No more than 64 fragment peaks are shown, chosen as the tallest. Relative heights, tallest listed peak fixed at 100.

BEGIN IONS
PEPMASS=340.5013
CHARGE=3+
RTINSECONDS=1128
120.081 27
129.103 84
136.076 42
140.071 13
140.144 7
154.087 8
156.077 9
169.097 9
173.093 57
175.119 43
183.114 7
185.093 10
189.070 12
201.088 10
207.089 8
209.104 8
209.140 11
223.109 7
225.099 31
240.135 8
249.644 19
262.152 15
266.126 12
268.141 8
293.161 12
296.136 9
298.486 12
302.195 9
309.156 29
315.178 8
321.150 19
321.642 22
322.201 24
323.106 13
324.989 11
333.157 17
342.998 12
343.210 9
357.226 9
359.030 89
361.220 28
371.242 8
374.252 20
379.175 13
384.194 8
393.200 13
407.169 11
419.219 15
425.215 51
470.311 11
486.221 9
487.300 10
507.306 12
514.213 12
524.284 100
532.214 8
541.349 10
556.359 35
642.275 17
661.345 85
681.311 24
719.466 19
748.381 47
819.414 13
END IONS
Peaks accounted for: 524.284 (y4) | 661.345 (y5) | 173.093 (a2) | 425.215 (y3) | 748.381 (y6) | 136.076 (Imm-Y) | 819.414 (y7) | 201.088 (b2) | 343.210 (VSR internal) | 296.136 (ASH internal)
Peptide candidates: {"AEASHVSRY": "99%"}
Modifications: none; Calculated mass: 1018.4832 Da; Precursor mass error: -1.1 ppm; Share of listed intensity explained: 31%; Bond coverage: 5 of 8; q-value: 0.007; Protein: Ankyrin repeat and LEM domain-containing protein 2 (ANKLE2, Q86XL3); Location: 501-509; Observed mass: 1018.482 Da

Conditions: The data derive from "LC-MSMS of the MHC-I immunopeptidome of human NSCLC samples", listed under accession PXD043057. Origin (species): Homo sapiens. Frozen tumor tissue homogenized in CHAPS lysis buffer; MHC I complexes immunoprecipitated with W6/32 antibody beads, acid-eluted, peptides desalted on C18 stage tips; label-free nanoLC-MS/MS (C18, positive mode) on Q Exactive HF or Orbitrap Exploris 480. Sample conditions: material: lung tumor tissue; clinical group: non-small cell lung carcinoma; extract: MHC class I immunoprecipitation (W6/32), eluted peptides. Which protease was used? None; the peptides were measured undigested.